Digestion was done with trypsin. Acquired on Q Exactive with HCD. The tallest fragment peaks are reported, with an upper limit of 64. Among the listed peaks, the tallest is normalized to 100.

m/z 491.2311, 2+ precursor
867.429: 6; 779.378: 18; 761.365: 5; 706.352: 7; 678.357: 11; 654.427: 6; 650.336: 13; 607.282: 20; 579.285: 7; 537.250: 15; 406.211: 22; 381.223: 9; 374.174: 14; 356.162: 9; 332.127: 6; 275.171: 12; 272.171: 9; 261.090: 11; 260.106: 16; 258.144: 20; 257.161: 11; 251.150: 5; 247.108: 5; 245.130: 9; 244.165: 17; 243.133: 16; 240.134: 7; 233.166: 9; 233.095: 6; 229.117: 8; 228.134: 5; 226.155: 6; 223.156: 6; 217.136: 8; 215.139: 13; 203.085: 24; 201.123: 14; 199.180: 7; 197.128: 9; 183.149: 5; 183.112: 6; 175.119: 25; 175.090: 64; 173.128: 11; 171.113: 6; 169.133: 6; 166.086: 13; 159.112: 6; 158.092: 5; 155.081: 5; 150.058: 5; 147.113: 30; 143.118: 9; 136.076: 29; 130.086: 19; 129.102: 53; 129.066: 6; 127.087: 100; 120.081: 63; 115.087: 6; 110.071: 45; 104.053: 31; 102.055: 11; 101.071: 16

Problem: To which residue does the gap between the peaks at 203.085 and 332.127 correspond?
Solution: The separation is 129.042, consistent with glutamate (E) at residue mass 129.043.

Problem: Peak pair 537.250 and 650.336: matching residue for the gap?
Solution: Delta = 113.086; match: leucine or isoleucine (L/I) (residue mass 113.084).

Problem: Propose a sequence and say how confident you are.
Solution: AMELMMQK
Probability: 0.99

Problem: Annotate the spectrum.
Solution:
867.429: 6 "?"; 779.378: 18 "y6"; 761.365: 5 "y6-H2O"; 706.352: 7 "?"; 678.357: 11 "?"; 654.427: 6 "?"; 650.336: 13 "y5"; 607.282: 20 "?"; 579.285: 7 "?"; 537.250: 15 "y4"; 406.211: 22 "y3"; 381.223: 9 "?"; 374.174: 14 "internal MEL"; 356.162: 9 "internal MEL-H2O"; 332.127: 6 "b3"; 275.171: 12 "y2"; 272.171: 9 "?"; 261.090: 11 "?"; 260.106: 16 "?"; 258.144: 20 "y2-NH3"; 257.161: 11 "y2-H2O"; 251.150: 5 "?"; 247.108: 5 "?"; 245.130: 9 "?"; 244.165: 17 "?"; 243.133: 16 "?"; 240.134: 7 "?"; 233.166: 9 "?"; 233.095: 6 "?"; 229.117: 8 "?"; 228.134: 5 "?"; 226.155: 6 "?"; 223.156: 6 "?"; 217.136: 8 "?"; 215.139: 13 "?"; 203.085: 24 "b2"; 201.123: 14 "?"; 199.180: 7 "?"; 197.128: 9 "?"; 183.149: 5 "?"; 183.112: 6 "?"; 175.119: 25 "?"; 175.090: 64 "a2"; 173.128: 11 "?"; 171.113: 6 "?"; 169.133: 6 "?"; 166.086: 13 "?"; 159.112: 6 "?"; 158.092: 5 "?"; 155.081: 5 "?"; 150.058: 5 "?"; 147.113: 30 "y1"; 143.118: 9 "?"; 136.076: 29 "?"; 130.086: 19 "y1-NH3"; 129.102: 53 "y1-H2O"; 129.066: 6 "?"; 127.087: 100 "?"; 120.081: 63 "?"; 115.087: 6 "?"; 110.071: 45 "?"; 104.053: 31 "imm. M"; 102.055: 11 "imm. E"; 101.071: 16 "imm. Q"

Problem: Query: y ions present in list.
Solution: y1, y2, y3, y4, y5 and y6.

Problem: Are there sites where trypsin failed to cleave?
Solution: Zero.

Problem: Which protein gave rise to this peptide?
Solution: FGFR1 oncogene partner 2 homolog (Fgop2, Q9VM65), residues 97 to 104.